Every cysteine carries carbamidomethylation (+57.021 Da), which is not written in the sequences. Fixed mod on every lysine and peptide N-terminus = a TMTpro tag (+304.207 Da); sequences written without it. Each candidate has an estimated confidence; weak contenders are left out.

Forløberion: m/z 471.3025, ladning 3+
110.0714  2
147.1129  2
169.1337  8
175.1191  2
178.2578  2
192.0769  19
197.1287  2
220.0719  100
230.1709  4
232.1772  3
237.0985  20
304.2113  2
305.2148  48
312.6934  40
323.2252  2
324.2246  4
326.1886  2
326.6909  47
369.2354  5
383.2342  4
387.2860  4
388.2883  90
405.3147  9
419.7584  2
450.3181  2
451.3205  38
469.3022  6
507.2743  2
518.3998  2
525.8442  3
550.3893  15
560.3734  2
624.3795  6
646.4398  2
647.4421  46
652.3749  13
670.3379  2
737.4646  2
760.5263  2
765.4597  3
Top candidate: LM[Oxidation]SLPVK
How sure: high
Modifications: oxidation on M2 | Molecular formula: C52[13C]14H116N10[15N]4O16S | Precursor error: +6.4 ppm | Backbone bonds with an ion: 4 of 6 | Protein: Histone-lysine N-methyltransferase SETD2 (Setd2, E9Q5F9) | Order not fixed by the main ion series: L1-S3
Assignments: 305.21 = intact tag; 324.22 = y3(2+); 451.32 = y1; 550.39 = y2; 647.44 = y3; 760.53 = y4

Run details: Species: Mus musculus. Sample conditions: material: heart. Digested with trypsin. Acquisition details: instrument Orbitrap Fusion Lumos, fragmentation HCD.